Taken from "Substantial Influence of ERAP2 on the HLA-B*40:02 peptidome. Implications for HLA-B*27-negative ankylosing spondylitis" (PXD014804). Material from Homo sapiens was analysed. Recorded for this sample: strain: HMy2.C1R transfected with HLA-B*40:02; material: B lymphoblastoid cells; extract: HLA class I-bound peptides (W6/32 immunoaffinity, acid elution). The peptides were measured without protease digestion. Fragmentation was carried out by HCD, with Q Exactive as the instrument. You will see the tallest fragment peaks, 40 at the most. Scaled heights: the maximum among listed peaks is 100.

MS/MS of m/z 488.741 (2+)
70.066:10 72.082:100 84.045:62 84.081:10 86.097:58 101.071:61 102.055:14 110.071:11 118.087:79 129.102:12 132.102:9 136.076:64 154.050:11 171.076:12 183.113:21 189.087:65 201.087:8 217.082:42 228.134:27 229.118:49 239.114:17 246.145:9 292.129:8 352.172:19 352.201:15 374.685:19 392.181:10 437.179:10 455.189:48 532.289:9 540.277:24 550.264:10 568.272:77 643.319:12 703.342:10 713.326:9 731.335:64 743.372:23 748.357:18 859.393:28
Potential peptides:
1) SETHIYQV (prob. 99%)
PTMs: none; Chemical formula: C43H65N11O15; Calculated monoisotopic mass: 975.4662 Da; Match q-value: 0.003; Observed mass: 975.467 Da
Identified fragments: 72.08 -> imm V | 84.05 -> imm E-H2O | 86.10 -> imm L/I | 101.07 -> imm Q | 102.06 -> imm E | 110.07 -> imm H | 118.09 -> y1 | 136.08 -> imm Y | 189.09 -> a2 | 217.08 -> b2 | 228.13 -> y2-H2O | 229.12 -> y2-NH3 | 239.11 -> TH internal | 246.15 -> y2 | 292.13 -> YQ internal | 392.18 -> y3-NH3 | 437.18 -> b4-H2O | 455.19 -> b4 | 540.28 -> a5 | 550.26 -> b5-H2O | 568.27 -> b5 | 703.34 -> a6 | 713.33 -> b6-H2O | 731.34 -> b6 | 743.37 -> y6-NH3 | 859.39 -> b7